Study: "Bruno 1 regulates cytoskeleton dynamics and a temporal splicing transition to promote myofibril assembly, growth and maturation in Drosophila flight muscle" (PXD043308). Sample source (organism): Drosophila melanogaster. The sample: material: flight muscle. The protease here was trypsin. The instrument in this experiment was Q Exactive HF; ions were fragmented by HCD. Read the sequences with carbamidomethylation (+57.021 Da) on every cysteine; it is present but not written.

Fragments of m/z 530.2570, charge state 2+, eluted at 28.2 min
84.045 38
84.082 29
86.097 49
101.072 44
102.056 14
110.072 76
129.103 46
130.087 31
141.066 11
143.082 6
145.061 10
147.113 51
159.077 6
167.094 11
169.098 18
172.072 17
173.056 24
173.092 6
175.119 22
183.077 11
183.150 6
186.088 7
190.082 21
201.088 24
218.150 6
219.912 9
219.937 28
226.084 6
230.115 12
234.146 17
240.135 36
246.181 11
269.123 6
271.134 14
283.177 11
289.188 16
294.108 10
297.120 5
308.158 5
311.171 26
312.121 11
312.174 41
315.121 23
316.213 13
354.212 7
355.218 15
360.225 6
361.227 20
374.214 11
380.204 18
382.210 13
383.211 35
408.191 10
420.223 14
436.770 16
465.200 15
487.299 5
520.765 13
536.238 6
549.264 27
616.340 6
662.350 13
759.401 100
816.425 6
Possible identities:
  DGQPLEASSR 0.99
Modified residues: none
Elemental formula: C42H70N14O18
Monoisotopic mass: 1058.4993 Da
Cleavages seen: 6 of 9
From protein: Titin (sls, Q9I7U4)
Residues: 929-938
Species: Drosophila melanogaster
Assigned peaks: 84.045 immonium E-H2O, 86.097 immonium L/I, 101.072 immonium Q, 102.056 immonium E, 145.061 a2+, 173.056 b2+, 175.119 y1+, 380.204 y7++, 420.223 y4+, 549.264 y5+, 662.350 y6+, 759.401 y7+